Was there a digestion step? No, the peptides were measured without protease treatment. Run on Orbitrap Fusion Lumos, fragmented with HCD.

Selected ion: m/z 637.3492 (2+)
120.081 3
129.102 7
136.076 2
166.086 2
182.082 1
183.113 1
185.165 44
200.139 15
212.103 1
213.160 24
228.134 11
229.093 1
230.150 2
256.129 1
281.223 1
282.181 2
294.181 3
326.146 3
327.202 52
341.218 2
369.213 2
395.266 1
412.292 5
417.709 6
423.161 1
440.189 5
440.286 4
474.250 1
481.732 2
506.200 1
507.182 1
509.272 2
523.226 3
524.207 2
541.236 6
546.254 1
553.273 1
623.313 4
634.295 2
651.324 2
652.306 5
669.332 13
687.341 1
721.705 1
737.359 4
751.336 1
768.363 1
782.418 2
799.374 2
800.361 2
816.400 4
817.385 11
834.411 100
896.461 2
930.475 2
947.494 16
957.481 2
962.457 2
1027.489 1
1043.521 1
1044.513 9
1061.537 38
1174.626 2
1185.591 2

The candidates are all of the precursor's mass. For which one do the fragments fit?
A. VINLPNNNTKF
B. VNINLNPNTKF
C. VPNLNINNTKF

Answer: A (VINLPNNNTKF). Matching b and y ions: 14 for A, 7 for B and 5 for C.

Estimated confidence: 0.99
Peak identities: 166.086: y1 +F, 294.181: y2 +K, 509.272: y4 +NT, 623.313: y5 +N, 737.359: y6 +N, 834.411: y7 +P, 417.709: y7(2+), 947.494: y8 +L, 474.250: y8(2+), 1061.537: y9 +N, 1174.626: y10 +I, 213.160: b2 +VI, 327.202: b3 +N, 440.286: b4 +L, 816.400: y7-18, 817.385: y7-17, 930.475: y8-17, 1043.521: y9-18, 1044.513: y9-17, 185.165: a2, 412.292: a4, 200.139: int(IN-28), 212.103: int(PN), 228.134: int(IN), 229.093: int(NN), 230.150: int(TK), 326.146: int(PNN), 341.218: int(INL), 440.189: int(PNNN), 541.236: int(PNNNT), 669.332: int(PNNNTK), 120.081: imm F